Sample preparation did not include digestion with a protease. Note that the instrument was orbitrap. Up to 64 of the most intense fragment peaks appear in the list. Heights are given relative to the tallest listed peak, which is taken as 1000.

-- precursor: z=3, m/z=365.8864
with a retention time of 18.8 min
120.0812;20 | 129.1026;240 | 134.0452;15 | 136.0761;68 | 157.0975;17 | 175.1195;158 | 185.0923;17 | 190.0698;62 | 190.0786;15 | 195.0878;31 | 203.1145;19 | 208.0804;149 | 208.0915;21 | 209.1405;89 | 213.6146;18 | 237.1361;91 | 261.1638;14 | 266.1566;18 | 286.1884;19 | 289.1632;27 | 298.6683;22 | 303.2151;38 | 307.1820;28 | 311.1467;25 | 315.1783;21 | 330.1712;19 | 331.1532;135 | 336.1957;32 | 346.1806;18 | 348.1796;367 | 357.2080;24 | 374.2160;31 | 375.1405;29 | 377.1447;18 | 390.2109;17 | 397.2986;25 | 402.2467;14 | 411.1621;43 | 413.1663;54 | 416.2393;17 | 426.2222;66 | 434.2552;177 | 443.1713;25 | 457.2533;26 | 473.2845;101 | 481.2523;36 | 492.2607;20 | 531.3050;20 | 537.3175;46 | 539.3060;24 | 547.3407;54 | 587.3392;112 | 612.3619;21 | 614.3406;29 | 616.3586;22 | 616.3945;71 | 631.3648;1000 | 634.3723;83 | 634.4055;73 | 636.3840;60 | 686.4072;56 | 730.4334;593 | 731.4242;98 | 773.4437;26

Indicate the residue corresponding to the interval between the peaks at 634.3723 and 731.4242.
With a residue mass of 97.0528, proline (P) matches the gap of 97.0519.

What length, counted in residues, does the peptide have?
9 residues in total.

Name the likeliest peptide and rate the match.
HVKPSIMKR (confident, 99%)

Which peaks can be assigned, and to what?
434.2552: y_3
175.1195: y_1
731.4242: y_6
237.1361: b_2
209.1405: a_2
634.3723: y_5
547.3407: y_4
303.2151: y_2
357.2080: y_6-H2O 2+
616.3586: y_5-H2O
531.3050: b_5-H2O
286.1884: y_2-NH3
266.1566: b_5-H2O 2+

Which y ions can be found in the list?
y1, y2, y3, y4, y5 and y6.

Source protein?
Zinc finger and BTB domain-containing protein 2 (ZBTB2, Q8N680), residues 238 to 246.

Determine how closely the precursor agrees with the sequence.
Theoretical m/z = 365.8867, thus error = -0.8 ppm.

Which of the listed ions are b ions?
b2.